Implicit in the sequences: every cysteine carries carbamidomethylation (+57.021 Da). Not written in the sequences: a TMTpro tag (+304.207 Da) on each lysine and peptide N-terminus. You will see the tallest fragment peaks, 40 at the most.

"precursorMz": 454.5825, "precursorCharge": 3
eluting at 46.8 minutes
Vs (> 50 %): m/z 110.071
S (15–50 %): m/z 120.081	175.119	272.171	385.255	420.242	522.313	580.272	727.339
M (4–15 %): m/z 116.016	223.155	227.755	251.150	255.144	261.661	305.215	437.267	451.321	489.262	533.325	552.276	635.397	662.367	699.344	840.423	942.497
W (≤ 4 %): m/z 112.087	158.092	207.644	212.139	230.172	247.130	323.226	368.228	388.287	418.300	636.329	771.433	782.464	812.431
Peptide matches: {"DCFLHLPR": 0.99}
Formula: C55[13C]7H97N15[15N]2O15S
Calculated mass: 1360.7246 Da
Error: +0.8 ppm
Backbone bonds with an ion: 7 of 7
From protein: Peroxisomal ATPase PEX1 (PEX1, O43933)
Residues: 26-33
Taxon: Homo sapiens
Assigned peaks: [(110.071, "immonium H"), (112.087, "immonium R-NH3"), (120.081, "immonium F"), (158.092, "y1-NH3"), (175.119, "y1"), (223.155, "int LH-CO"), (251.150, "int LH"), (255.144, "y2-NH3"), (261.661, "y4 2+"), (272.171, "y2"), (305.215, "whole tag"), (368.228, "y3-NH3"), (385.255, "y3"), (420.242, "b1"), (522.313, "y4"), (552.276, "a2"), (580.272, "b2"), (635.397, "y5"), (699.344, "a3"), (727.339, "b3"), (782.464, "y6"), (812.431, "a4"), (840.423, "b4"), (942.497, "y7")]

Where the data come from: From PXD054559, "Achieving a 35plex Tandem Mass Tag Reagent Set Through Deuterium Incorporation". Origin (species): Homo sapiens. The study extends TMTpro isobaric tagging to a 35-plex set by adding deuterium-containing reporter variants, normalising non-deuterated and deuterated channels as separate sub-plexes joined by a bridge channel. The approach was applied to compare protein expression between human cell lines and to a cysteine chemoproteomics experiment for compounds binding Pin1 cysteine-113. Experimental condition: material: cells. Proteins were subjected to digestion with trypsin. Frag. method: HCD.